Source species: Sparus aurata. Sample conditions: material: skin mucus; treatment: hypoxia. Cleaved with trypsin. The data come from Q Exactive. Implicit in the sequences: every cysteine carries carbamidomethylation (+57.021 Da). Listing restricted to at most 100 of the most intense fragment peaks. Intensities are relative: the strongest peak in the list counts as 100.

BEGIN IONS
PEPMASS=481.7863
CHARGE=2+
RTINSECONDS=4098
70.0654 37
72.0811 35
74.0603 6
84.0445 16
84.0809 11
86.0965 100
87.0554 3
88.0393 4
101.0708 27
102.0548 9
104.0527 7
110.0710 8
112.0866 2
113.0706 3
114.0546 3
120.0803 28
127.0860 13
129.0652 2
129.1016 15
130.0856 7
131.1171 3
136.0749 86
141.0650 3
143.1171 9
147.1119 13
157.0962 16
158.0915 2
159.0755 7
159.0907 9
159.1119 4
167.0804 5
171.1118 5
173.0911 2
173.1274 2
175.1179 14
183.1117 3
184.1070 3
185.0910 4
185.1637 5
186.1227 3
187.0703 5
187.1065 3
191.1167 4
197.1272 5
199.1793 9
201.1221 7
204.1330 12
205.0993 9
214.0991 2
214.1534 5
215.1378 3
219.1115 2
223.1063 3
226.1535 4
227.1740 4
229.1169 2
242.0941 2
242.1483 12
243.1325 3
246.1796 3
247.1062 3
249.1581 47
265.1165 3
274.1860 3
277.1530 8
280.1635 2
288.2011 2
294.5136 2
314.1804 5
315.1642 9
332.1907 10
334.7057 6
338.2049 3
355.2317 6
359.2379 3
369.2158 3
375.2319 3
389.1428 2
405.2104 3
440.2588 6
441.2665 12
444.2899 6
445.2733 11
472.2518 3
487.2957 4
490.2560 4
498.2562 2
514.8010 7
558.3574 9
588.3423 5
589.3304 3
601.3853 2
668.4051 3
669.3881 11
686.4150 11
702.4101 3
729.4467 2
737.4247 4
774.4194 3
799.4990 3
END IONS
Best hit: YLQILQGK, probability 99%
Formula: C45H75N11O12
Precursor error: -1.7 ppm
Intensity explained: 49%
Bonds covered: 7 of 7
Annotation: 86.0965 (L/I immonium); 136.0749 (Y immonium); 249.1581 (a2); 101.0708 (Q immonium); 84.0445 (Q-NH3 immonium); 129.1016 (y1-H2O); 147.1119 (y1); 204.1330 (y2); 84.0809 (K-NH3 immonium); 445.2733 (y4); 686.4150 (y6); 669.3881 (y6-NH3); 332.1907 (y3); 558.3574 (y5); 315.1642 (y3-NH3); 277.1530 (b2); 130.0856 (y1-NH3); 355.2317 (LQI internal); 314.1804 (y3-H2O); 405.2104 (b3); 187.1065 (y2-NH3); 799.4990 (y7); 186.1227 (y2-H2O)